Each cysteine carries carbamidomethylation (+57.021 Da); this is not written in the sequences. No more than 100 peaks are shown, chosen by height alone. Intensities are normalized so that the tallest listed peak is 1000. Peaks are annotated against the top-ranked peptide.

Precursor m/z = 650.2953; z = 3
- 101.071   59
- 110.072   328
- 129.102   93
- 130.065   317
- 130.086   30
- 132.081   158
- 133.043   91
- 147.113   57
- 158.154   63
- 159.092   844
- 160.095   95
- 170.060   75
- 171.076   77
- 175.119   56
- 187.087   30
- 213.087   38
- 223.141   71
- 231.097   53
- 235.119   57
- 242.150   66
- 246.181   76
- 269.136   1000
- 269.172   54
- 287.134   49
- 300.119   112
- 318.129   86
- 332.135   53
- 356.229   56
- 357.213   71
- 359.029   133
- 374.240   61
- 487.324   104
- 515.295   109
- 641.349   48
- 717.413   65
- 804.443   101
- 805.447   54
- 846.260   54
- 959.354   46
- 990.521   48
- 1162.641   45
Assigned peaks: 147.113 y1 +K, 246.181 y2 +V, 374.240 y3 +Q, 487.324 y4 +I, 717.413 y6 +TE, 804.443 y7 +S, 990.521 y8 +W, 846.260 b6, 959.354 b7 +L, 129.102 y1-H2O, 130.086 y1-NH3, 356.229 y3-H2O, 357.213 y3-NH3, 300.119 int. STE-H2O, 318.129 int. STE, 101.071 imm(Q), 110.072 imm(H), 133.043 imm(C(cam)), 159.092 imm(W), 160.095 imm(W) M+1, 805.447 y7 M+1
Sequence: WSDHCCLWSTEIQVK
ID confidence: 0.99
Modifications: only the fixed ones
Monoisotopic mass: 1947.8608 Da
Error: +1.7 ppm
Bonds covered: 8 of 14
Protein: Uromodulin (Umod, P27590)
Location: 254-268
Organism: Rattus norvegicus

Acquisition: The material is from Rattus norvegicus. Scent marks, urine or clitoral gland extracts diluted in 25 mM ammonium bicarbonate, in-solution trypsin digestion; nanoLC C18 (50 cm) 3-40% acetonitrile gradient, Q Exactive or Q Exactive HF, DDA top-10 HCD, label-free quantification. Sample conditions: method: nanoLC-MS/MS, data-dependent acquisition, label-free. Digested with trypsin.